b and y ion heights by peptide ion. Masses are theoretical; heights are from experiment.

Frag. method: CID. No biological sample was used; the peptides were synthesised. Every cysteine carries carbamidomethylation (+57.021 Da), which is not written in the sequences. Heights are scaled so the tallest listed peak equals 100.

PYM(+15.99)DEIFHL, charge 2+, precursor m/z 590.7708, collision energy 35
525.224 / 100 [b8++], 920.418 / 53 [y7], 912.381 / 33 [b7], 773.383 / 29 [y6], 523.186 / 23 [b4], 269.161 / 22 [y2], 416.229 / 19 [y3], 261.123 / 18 [b2], 658.356 / 16 [y5], 765.312 / 16 [b6]
408.159 / 15 [b3], 529.313 / 15 [y4], 652.228 / 15 [b5], 1083.482 / 14 [y8], 542.244 / 12 [y8++], 460.713 / 2 [y7++], 1049.440 / 2 [b8]

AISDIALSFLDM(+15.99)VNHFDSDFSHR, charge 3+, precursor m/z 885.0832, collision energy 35
1077.489 / 100 [y18++], 985.429 / 95 [y16++], 1235.061 / 95 [y21++], 1041.971 / 64 [y17++], 941.912 / 29 [y15++], 868.378 / 28 [y14++], 811.836 / 26 [y13++], 1134.031 / 21 [y19++], 863.364 / 15 [y7], 754.323 / 14 [y12++]
571.309 / 12 [b6], 684.393 / 9 [b7], 748.337 / 9 [y6], 771.425 / 9 [b8], 1010.433 / 9 [y8], 500.271 / 8 [b5], 387.187 / 7 [b4], 1191.545 / 7 [y20++], 546.278 / 5 [y4], 680.805 / 5 [y11++]
822.409 / 5 [b15++], 1031.577 / 5 [b10], 918.493 / 4 [b9], 953.456 / 4 [b17++], 1146.604 / 4 [b11], 631.271 / 3 [y10++], 1147.492 / 3 [y9], 1171.536 / 3 [b21++], 1240.065 / 3 [b22++], 1261.534 / 3 [y10]
399.210 / 2 [y3], 895.943 / 2 [b16++], 996.972 / 2 [b18++], 1054.486 / 2 [b19++], 1128.020 / 2 [b20++], 272.160 / 1 [b3], 661.305 / 1 [y5], 1392.708 / 1 [b13], 1622.665 / 1 [y13]

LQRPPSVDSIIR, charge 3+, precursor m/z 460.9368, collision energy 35
570.330 / 100 [y10++], 634.359 / 85 [y11++], 603.346 / 59 [y5], 389.732 / 36 [b7++], 488.319 / 30 [y4], 447.246 / 19 [b8++], 242.150 / 17 [b2], 443.753 / 17 [y8++], 492.280 / 17 [y9++], 288.203 / 14 [y2]
340.198 / 12 [b6++], 401.287 / 12 [y3], 679.389 / 11 [b6], 490.762 / 10 [b9++], 702.414 / 9 [y6], 398.251 / 8 [b3], 547.304 / 7 [b10++], 778.457 / 7 [b7], 175.119 / 5 [y1], 351.711 / 4 [y6++]
302.177 / 3 [y5++], 789.446 / 3 [y7], 296.682 / 2 [b5++], 201.147 / 1 [y3++], 244.663 / 1 [y4++], 395.227 / 1 [y7++], 495.304 / 1 [b4], 893.484 / 1 [b8]

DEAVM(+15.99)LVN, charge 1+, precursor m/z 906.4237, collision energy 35
774.370 / 100 [b7], 675.302 / 31 [b6], 562.218 / 6 [b5], 316.114 / 4 [b3], 492.249 / 3 [y4]

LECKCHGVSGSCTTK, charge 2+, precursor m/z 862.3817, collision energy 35
741.318 / 100 [y13++], 740.324 / 57 [y7], 896.414 / 57 [y9], 1033.473 / 46 [y10], 984.439 / 40 [b8], 1193.504 / 38 [y11], 828.349 / 31 [b6], 653.292 / 20 [y6], 789.329 / 18 [b14++], 691.290 / 15 [b5]
839.393 / 12 [y8], 1071.471 / 11 [b9], 403.165 / 9 [b3], 596.271 / 8 [y5], 661.303 / 6 [y12++], 805.840 / 6 [y14++], 885.371 / 6 [b7], 1321.599 / 6 [y12], 1215.525 / 5 [b11], 509.239 / 4 [y4]
531.260 / 4 [b4], 1128.492 / 4 [b10], 1476.603 / 4 [b13], 349.208 / 3 [y3], 597.255 / 3 [y11++], 738.805 / 3 [b13++], 1375.555 / 3 [b12], 608.266 / 2 [b11++], 1481.629 / 2 [y13], 688.281 / 1 [b12++]
1577.651 / 1 [b14]

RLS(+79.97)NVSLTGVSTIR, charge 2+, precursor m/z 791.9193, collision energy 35
933.536 / 100 [y9], 1146.648 / 60 [y11], 650.302 / 59 [b5], 733.420 / 46 [y7], 476.283 / 38 [y4], 1313.646 / 38 [y12], 632.373 / 35 [y6], 846.504 / 33 [y8], 270.192 / 27 [b2], 713.869 / 27 [y13++]
1107.556 / 26 [b10], 704.863 / 24 [b13++], 551.234 / 23 [b4], 1032.605 / 23 [y10], 737.334 / 17 [b6], 597.798 / 16 [b11++], 389.251 / 13 [y3], 850.418 / 11 [b7], 575.351 / 10 [y5], 657.327 / 9 [y12++]
951.466 / 8 [b8], 288.203 / 7 [y2], 425.713 / 6 [b7++], 1408.720 / 6 [b13], 504.747 / 5 [b9++], 648.321 / 5 [b12++], 437.191 / 4 [b3], 1295.635 / 4 [b12], 467.272 / 3 [y9++], 554.282 / 3 [b10++]
1194.588 / 3 [b11], 367.214 / 2 [y7++], 423.756 / 2 [y8++], 573.828 / 2 [y11++], 1008.487 / 2 [b9], 1426.730 / 2 [y13]

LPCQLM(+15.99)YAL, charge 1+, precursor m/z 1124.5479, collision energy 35
993.453 / 100 [b8], 922.416 / 54 [b7], 759.353 / 27 [b6], 499.233 / 21 [b4], 612.317 / 16 [b5], 1011.464 / 15 [y8], 914.411 / 5 [y7], 371.175 / 2 [b3], 754.380 / 2 [y6], 626.322 / 1 [y5]

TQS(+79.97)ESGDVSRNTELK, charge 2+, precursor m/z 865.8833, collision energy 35
946.532 / 100 [y8], 847.463 / 69 [y7], 667.831 / 51 [y12++], 751.330 / 51 [y13++], 785.235 / 31 [b7], 1205.612 / 27 [y11], 1334.655 / 24 [y12], 1471.570 / 17 [b13], 792.831 / 16 [b14++], 1118.580 / 15 [y10]
260.197 / 13 [y2], 604.330 / 13 [y5], 603.310 / 12 [y11++], 760.431 / 11 [y6], 1127.437 / 9 [b10], 1584.654 / 9 [b14], 736.288 / 8 [b13++], 1061.559 / 7 [y9], 473.769 / 6 [y8++], 490.287 / 6 [y4]
670.208 / 6 [b6], 397.112 / 5 [b3], 613.187 / 5 [b5], 526.154 / 4 [b4], 815.359 / 4 [y14++], 1241.479 / 4 [b11], 389.239 / 3 [y3], 671.767 / 3 [b12++], 1501.653 / 3 [y13], 531.283 / 2 [y9++]
564.222 / 2 [b10++], 971.335 / 2 [b9], 1342.527 / 2 [b12], 621.243 / 1 [b11++]

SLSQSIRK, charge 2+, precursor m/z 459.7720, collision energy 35
359.714 / 100 [y6++], 718.421 / 68 [y6], 503.330 / 38 [y4], 416.298 / 24 [y3], 631.389 / 22 [y5], 201.123 / 19 [b2], 772.431 / 11 [b7], 303.214 / 9 [y2], 288.155 / 6 [b3], 147.113 / 4 [y1]
316.198 / 3 [y5++], 386.719 / 3 [b7++], 616.330 / 2 [b6]